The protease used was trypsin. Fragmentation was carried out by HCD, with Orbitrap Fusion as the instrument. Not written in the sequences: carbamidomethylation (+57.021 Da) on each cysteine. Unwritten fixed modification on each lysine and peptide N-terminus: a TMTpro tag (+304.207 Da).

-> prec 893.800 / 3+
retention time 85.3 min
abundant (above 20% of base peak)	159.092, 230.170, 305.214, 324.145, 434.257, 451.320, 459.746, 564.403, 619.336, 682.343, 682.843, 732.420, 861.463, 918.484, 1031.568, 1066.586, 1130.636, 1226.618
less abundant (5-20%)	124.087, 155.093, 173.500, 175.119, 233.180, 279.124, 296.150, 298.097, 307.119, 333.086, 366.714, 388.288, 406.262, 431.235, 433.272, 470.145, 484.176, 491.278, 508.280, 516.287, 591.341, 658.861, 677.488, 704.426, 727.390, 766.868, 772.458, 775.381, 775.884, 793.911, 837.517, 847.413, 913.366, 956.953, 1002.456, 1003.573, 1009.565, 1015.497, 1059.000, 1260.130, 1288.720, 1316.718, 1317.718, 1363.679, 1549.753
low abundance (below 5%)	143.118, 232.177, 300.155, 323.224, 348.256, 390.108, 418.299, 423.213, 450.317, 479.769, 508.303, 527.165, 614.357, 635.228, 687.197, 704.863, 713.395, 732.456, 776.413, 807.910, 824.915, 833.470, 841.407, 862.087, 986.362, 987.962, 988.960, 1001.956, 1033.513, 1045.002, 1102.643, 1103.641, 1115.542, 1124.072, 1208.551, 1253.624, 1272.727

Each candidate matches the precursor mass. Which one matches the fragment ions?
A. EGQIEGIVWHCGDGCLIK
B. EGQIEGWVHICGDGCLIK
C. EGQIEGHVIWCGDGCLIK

Selected: A, EGQIEGIVWHCGDGCLIK. b and y ions that find a matching peak: 23 for A, 15 for B and 15 for C.

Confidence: 0.99
Peak identities: 159.092 (immonium W), 296.150 (internal WH-CO), 298.097 (internal HC), 300.155 (internal IEG), 305.214 (cleaved tag), 324.145 (internal WH), 333.086 (internal CGD), 390.108 (internal CGDG), 406.262 (a1+), 423.213 (internal VWH), 434.257 (b1+), 451.320 (y1+), 470.145 (internal HCGD), 484.176 (internal WHC), 491.278 (b2+), 564.403 (y2+), 591.341 (a3+), 619.336 (b3+), 677.488 (y3+), 682.343 (y9++), 682.843 (y9++ 13C), 704.426 (a4+), 727.390 (b10++), 732.420 (b4+), 766.868 (y10-NH3++), 775.381 (y10++), 775.884 (y10++ 13C), 824.915 (y11++), 833.470 (a5+), 837.517 (y4+), 861.463 (b5+), 918.484 (b6+), 1001.956 (b15++), 1002.456 (b15++ 13C), 1003.573 (a7+), 1009.565 (y6+), 1031.568 (b7+), 1066.586 (y7+), 1102.643 (a8+), 1103.641 (a8+ 13C), 1130.636 (b8+), 1226.618 (y8+), 1288.720 (a9+), 1316.718 (b9+), 1317.718 (b9+ 13C), 1363.679 (y9+), 1549.753 (y10+)